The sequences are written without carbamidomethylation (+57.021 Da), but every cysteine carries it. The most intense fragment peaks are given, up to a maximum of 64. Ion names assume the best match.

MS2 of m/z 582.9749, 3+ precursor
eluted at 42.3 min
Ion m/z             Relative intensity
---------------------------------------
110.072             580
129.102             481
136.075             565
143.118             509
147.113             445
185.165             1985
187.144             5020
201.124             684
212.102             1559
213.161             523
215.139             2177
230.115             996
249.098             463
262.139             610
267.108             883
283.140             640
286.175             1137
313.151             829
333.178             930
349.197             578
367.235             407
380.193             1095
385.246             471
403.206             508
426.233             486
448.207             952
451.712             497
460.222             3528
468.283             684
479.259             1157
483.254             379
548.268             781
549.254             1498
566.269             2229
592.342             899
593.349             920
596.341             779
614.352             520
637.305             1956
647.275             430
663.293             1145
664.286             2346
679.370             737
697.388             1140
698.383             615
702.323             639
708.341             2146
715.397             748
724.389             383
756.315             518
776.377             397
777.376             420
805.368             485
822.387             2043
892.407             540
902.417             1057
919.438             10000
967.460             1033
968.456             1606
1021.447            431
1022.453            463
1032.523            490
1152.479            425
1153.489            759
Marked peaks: 403.21 -> y3, 566.27 -> y4, 637.31 -> y5, 708.34 -> y6, 822.39 -> y7, 919.44 -> y8, 460.22 -> y8++, 1032.52 -> y9, 215.14 -> b2, 286.18 -> b3, 385.25 -> b4, 614.35 -> b6, 715.40 -> b7, 805.37 -> y7-NH3, 902.42 -> y8-NH3, 451.71 -> y8-NH3++, 367.24 -> b4-H2O, 468.28 -> b5-H2O, 596.34 -> b6-H2O, 697.39 -> b7-H2O, 187.14 -> a2, 201.12 -> VT internal, 212.10 -> PN internal, 230.12 -> TQ internal, 283.14 -> PNA internal, 426.23 -> TLPN internal, 136.08 -> immonium Y
First choice: TIAVTQTLPNAAYNNR
Chance of being right: 99%
Modified residues: none | Theoretical neutral mass: 1745.9060 Da | Bonds covered: 11 of 15 | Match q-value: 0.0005 | Protein's organism: Homo sapiens | Peptide ends: one end was not made by the enzyme

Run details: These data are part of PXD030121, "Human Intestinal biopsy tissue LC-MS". The sample analysed here came from Homo sapiens. Recorded for this sample: material: colon biopsy tissue; clinical group: severe ulcerative colitis; treatment: none (no infliximab history). The peptides result from digestion with trypsin. For these measurements the instrument was Orbitrap Exploris 480 and fragmentation was done by HCD.